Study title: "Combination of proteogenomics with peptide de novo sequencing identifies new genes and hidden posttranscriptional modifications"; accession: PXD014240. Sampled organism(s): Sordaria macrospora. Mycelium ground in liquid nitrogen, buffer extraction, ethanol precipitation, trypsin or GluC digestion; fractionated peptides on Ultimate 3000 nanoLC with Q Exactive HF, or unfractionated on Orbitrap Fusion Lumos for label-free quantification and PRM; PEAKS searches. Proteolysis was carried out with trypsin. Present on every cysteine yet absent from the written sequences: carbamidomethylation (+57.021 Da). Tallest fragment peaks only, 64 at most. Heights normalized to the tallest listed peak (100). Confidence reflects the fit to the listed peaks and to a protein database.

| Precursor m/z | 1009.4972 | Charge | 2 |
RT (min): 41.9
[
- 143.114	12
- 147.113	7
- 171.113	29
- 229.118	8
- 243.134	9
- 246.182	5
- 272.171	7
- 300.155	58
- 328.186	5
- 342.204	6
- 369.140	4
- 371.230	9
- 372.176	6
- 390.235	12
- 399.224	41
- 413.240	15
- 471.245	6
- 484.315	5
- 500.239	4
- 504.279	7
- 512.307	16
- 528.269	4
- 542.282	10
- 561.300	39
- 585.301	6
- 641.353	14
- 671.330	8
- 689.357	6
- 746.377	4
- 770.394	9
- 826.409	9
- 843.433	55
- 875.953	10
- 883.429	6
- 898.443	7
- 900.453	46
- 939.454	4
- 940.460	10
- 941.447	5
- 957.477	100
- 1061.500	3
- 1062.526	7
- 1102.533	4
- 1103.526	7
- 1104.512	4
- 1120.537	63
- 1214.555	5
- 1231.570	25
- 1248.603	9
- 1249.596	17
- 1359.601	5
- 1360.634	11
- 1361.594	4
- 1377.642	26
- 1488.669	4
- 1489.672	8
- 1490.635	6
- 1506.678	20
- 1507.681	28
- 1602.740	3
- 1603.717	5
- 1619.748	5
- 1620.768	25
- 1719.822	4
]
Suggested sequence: AVEVLEEQYGGPGQGNGSVK
Probability correct: 0.99
Runners-up: nothing close
Molecular formula: C86H136N24O32
Cleavages seen: 17 of 19
Species: Sordaria macrospora
Measured neutral mass: 2016.980 Da
Explained peaks:
[
- 143.114	12 unassigned
- 147.113	7 y1
- 171.113	29 b2
- 229.118	8 int(VE)
- 243.134	9 int(LE)
- 246.182	5 y2
- 272.171	7 unassigned
- 300.155	58 b3
- 328.186	5 int(VEV)
- 342.204	6 int(EVL)
- 369.140	4 unassigned
- 371.230	9 a4
- 372.176	6 int(LEE)
- 390.235	12 y4
- 399.224	41 b4
- 413.240	15 unassigned
- 471.245	6 int(EVLE)
- 484.315	5 a5
- 500.239	4 int(LEEQ)
- 504.279	7 y5
- 512.307	16 b5
- 528.269	4 unassigned
- 542.282	10 unassigned
- 561.300	39 y6
- 585.301	6 unassigned
- 641.353	14 b6
- 671.330	8 unassigned
- 689.357	6 y7
- 746.377	4 y8
- 770.394	9 b7
- 826.409	9 y9-17
- 843.433	55 y9
- 875.953	10 unassigned
- 883.429	6 y10-17
- 898.443	7 unassigned
- 900.453	46 y10
- 939.454	4 unassigned
- 940.460	10 unassigned
- 941.447	5 unassigned
- 957.477	100 y11
- 1061.500	3 unassigned
- 1062.526	7 unassigned
- 1102.533	4 y12-18
- 1103.526	7 unassigned
- 1104.512	4 unassigned
- 1120.537	63 y12
- 1214.555	5 unassigned
- 1231.570	25 y13-17
- 1248.603	9 y13
- 1249.596	17 unassigned
- 1359.601	5 unassigned
- 1360.634	11 unassigned
- 1361.594	4 unassigned
- 1377.642	26 y14
- 1488.669	4 y15-18
- 1489.672	8 unassigned
- 1490.635	6 unassigned
- 1506.678	20 y15
- 1507.681	28 y15 iso1
- 1602.740	3 y16-17
- 1603.717	5 unassigned
- 1619.748	5 unassigned
- 1620.768	25 unassigned
- 1719.822	4 unassigned
]